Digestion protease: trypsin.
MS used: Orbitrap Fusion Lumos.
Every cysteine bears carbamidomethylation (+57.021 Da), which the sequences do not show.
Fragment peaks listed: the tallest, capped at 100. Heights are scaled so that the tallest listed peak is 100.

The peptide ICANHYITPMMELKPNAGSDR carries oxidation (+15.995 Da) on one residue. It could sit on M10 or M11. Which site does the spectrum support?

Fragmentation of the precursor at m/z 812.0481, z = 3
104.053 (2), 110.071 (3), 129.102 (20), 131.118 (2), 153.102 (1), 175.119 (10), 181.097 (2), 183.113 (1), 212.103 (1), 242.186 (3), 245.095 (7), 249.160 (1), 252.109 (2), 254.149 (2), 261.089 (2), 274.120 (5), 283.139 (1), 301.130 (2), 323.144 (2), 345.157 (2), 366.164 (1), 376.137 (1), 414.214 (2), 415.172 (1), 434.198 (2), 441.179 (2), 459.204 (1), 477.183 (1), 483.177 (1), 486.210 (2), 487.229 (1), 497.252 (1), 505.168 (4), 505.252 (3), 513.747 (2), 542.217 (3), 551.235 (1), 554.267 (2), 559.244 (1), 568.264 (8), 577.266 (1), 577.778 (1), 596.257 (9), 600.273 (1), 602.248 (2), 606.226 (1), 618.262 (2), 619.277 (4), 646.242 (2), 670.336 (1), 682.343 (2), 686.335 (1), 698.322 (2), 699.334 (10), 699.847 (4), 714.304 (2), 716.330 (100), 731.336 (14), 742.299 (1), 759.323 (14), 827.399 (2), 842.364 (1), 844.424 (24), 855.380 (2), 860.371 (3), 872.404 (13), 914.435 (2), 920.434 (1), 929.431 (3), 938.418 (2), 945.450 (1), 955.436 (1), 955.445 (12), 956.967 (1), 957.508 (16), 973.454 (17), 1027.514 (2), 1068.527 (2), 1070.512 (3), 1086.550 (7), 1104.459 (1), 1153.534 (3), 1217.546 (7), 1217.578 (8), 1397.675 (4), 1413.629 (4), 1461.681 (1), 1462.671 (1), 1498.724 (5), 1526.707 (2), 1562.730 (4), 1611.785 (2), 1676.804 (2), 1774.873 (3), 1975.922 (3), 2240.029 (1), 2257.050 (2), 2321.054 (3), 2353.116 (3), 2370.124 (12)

With the modification at M10, the peptide reads ICANHYITPM(+15.99)MELKPNAGSDR. It is M10, and not M11, that fits b10 at 1217.546 and y11 at 1217.578.

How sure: 0.98
Assigned peaks:
mz,ion
716.330,y7
844.424,y8
973.454,b8
957.508,y9
759.323,b6
731.336,y13++
872.404,b7
955.445,b8-H2O
175.119,y1
596.257,b5
568.264,a5
1217.578,y11
1086.550,y10
245.095,internal-PM(+15.99)
1217.546,b10
1498.724,y14-CH4SO
274.120,b2
1562.730,y14
619.277,y6
1413.629,b12-CH4SO
1397.675,y13-CH4SO
110.071,imm H
242.186,internal-LK
1774.873,y16-CH4SO
2321.054,y20
1070.512,b9
542.217,internal-PNAGSD
1975.922,y17
1153.534,b10-CH4SO
301.130,internal-HY
827.399,y8-NH3
2257.050,y20-CH4SO
434.198,y4
261.089,internal-ME
252.109,internal-NH
1068.527,y10-H2O
323.144,internal-ANH
855.380,b7-NH3
698.322,y7-H2O
618.262,internal-PM(+15.99)MEL
486.210,internal-ANHY
1526.707,b13-CH4SO
345.157,b3
104.053,imm M
414.214,internal-HYI
602.248,y6-NH3
459.204,b4
376.137,internal-PM(+15.99)M
483.177,internal-CANH
415.172,internal-NHY
742.299,b6-NH3
477.183,internal-TPM(+15.99)M
212.103,internal-PN
283.139,internal-PNA
1461.681,y13
600.273,b10-H2O++
487.229,b8++